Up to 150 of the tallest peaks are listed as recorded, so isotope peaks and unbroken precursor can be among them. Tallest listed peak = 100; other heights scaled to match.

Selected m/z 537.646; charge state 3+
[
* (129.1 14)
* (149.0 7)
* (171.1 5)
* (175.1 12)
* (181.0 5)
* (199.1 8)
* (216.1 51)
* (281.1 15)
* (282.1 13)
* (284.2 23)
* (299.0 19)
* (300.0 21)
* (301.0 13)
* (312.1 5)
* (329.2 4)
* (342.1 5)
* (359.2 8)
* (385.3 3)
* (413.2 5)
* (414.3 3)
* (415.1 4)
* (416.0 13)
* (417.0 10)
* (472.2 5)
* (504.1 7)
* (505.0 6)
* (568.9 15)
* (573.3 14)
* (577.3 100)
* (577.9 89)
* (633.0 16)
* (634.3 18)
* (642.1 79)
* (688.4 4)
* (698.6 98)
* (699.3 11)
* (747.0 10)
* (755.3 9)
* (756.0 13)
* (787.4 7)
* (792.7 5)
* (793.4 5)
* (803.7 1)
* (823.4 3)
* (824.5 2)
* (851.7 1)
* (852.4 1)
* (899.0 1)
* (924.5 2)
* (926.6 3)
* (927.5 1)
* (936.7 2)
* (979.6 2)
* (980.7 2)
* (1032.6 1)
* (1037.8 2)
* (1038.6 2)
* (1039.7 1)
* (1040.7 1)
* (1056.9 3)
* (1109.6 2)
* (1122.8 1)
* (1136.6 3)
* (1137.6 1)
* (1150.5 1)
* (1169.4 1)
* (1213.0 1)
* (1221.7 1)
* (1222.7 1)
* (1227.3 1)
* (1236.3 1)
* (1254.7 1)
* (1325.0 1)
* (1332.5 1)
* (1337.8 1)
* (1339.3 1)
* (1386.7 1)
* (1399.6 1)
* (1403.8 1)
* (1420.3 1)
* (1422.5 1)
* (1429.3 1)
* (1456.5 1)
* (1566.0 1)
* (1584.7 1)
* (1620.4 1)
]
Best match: TNIEPLRVDTLIAR
Assignment confidence: 99%
Modified residues: none | Monoisotopic mass: 1609.9152 Da | Matched intensity: 54% | Protein: Biotin--protein ligase (hlcs.L, A0A1L8HCG6) | Organism: Xenopus laevis | Residues the ladder does not order: L6-R7, T10-L11, I12-A13
Ions assigned: 175.1 (y1+), 359.2 (y3+), 573.3 (y5+), 688.4 (y6+), 787.4 (y7+), 1056.9 (y9+), 577.3 (y10++), 642.1 (y11++), 698.6 (y12++), 755.3 (y13++), 504.1 (y13+++), 216.1 (b2+), 329.2 (b3+), 413.2 (b7++), 1038.6 (b9+), 342.1 (y3-NH3+), 926.6 (y8-NH3+), 1136.6 (y10-NH3+), 633.0 (y11-H2O++), 199.1 (b2-NH3+), 312.1 (b3-NH3+), 927.5 (y8-NH3+ iso1), 1039.7 (b9+ iso1), 1137.6 (y10-NH3+ iso1)

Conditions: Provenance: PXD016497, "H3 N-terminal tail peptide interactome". The origin of the sample is Xenopus laevis. Sample conditions: material: egg extract; extract: biotinylated H3.3 N-terminal tail peptide pull-down, streptavidin beads. Proteolytic enzyme: trypsin. The measurements used Orbitrap Fusion as the mass spectrometer and HCD for fragmentation. Low-resolution MS/MS; allow 0.5 m/z on fragment masses.